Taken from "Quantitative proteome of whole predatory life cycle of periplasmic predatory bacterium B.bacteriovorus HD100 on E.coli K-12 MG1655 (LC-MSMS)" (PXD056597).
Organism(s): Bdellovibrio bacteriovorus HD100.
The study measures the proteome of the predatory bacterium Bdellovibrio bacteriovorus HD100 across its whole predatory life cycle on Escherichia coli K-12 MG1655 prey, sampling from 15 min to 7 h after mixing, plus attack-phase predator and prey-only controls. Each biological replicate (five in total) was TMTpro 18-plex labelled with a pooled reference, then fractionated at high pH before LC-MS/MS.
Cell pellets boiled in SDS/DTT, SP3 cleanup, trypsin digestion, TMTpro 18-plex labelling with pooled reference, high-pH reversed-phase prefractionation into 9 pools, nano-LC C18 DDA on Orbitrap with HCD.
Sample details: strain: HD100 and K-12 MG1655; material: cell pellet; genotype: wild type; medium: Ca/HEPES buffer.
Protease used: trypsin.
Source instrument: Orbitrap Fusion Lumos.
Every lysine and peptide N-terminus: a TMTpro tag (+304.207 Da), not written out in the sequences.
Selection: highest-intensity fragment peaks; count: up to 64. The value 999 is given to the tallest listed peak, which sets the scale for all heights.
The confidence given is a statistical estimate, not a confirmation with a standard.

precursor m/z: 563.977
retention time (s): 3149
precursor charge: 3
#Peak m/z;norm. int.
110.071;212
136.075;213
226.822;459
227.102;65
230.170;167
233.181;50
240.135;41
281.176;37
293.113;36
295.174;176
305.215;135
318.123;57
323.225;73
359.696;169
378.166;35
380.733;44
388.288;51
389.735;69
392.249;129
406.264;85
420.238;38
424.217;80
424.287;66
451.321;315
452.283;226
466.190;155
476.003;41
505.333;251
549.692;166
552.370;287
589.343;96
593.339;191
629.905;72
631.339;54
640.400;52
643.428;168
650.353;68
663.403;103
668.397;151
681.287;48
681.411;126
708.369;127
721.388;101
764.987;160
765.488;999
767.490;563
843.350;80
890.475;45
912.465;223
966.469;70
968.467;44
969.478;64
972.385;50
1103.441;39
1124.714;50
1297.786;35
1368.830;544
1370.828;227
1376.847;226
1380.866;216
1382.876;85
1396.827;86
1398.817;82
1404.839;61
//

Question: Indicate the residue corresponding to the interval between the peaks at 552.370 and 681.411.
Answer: The spacing of 129.041 matches glutamate (E), whose residue mass is 129.043.

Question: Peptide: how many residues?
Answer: Peptide length = 9 residues.

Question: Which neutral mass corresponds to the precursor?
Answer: Using (m/z − 1.00728) × 3, the mass is 1688.909 Da.

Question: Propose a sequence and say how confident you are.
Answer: SIYEDPETK
Match probability: 0.99

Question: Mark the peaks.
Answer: 451.321 y1 +K, 552.370 y2 +T, 681.411 y3 +E, 389.735 y4^2+ +P, 392.249 b1 +S, 505.333 b2 +I, 668.397 b3 +Y, 912.465 b5 +ED, 663.403 y3-H2O, 380.733 y4-H2O^2+, 640.400 a3, 136.075 Y immonium, 305.215 intact tag

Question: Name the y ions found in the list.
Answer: y1, y2, y3 and y4.

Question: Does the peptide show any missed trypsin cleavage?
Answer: The peptide contains none.

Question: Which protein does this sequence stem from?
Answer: Uncharacterized protein (Bd2922, Q6MJ61), residues 395 to 403.

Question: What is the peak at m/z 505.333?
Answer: The ion at m/z 505.333 is b2, corresponding to the first 2 residues (SI), charge 1+.